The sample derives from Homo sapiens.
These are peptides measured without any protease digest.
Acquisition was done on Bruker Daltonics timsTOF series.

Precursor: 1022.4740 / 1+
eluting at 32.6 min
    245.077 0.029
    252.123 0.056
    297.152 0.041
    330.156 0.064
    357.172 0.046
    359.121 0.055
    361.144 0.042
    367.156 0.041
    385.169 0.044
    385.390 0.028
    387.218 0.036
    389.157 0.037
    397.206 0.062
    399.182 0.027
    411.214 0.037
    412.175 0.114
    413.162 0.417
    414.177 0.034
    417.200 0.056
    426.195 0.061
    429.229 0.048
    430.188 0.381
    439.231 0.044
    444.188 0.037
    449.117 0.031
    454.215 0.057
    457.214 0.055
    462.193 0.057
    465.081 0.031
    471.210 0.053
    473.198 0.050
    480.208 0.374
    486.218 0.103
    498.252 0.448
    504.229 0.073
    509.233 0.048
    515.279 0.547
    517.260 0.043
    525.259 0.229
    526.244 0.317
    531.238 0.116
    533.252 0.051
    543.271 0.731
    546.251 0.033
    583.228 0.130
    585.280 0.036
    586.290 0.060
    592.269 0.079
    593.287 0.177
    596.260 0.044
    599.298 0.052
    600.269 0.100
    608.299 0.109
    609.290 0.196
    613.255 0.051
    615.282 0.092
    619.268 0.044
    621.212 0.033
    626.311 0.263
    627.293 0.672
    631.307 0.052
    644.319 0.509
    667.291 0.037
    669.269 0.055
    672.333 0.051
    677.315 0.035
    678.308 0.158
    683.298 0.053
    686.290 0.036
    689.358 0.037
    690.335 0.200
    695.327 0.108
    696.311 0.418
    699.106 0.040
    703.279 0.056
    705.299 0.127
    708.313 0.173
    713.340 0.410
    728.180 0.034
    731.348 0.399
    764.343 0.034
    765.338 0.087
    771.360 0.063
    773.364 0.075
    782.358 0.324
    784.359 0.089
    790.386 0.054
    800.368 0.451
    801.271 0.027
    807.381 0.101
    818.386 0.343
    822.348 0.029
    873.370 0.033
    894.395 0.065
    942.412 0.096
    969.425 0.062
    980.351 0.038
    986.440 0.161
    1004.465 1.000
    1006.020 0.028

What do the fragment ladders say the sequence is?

At charge 1+, a precursor m/z of 1022.4740 gives a neutral mass of 1021.467 Da.

y series from the C-terminal end, starting value H2O + H+ (19.018):
y 480.208: +461.190 = a gap, left open
y 593.287: +113.079 = L/I
y 708.313: +115.026 = D
y 807.381: +99.068 = V
Step from the last y ion to MH+: 215.09 = a gap that could be N + T, or Q + S

From a start of one proton (1.007), the b ions read from the N-terminal end:
b 430.188: +429.181 = a gap, left open
b 543.271: +113.083 = L/I
b 644.319: +101.048 = T
b 731.348: +87.029 = S
b 818.386: +87.038 = S
Delta mass, final b ion to full peptide (MH+ minus water): 186.08 = W

What the steps support is {215.09}VDLTSSW; they leave the rest open. Each L may be isoleucine.

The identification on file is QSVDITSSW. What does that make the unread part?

215.09 Da is QS, whose residues add up to 215.091.
Calculated mass 1021.472 Da; observed 1021.467 Da.

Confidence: firm, 99%
Assignments: 1004.465 (parent-H2O) | 543.271 (b5) | 627.293 (b6-NH3) | 515.279 (a5) | 644.319 (b6) | 800.368 (b8-H2O) | 413.162 (b4-NH3) | 713.340 (b7-H2O) | 731.348 (b7) | 430.188 (b4) | 480.208 (y4) | 818.386 (b8) | 526.244 (b5-NH3) | 626.311 (b6-H2O) | 525.259 (b5-H2O) | 593.287 (y5) | 708.313 (y6) | 412.175 (b4-H2O) | 807.381 (y7) | 462.193 (y4-H2O) | 417.200 (int. DITS) | 790.386 (a8) | 429.229 (int. VDIT) | 361.144 (y3-H2O)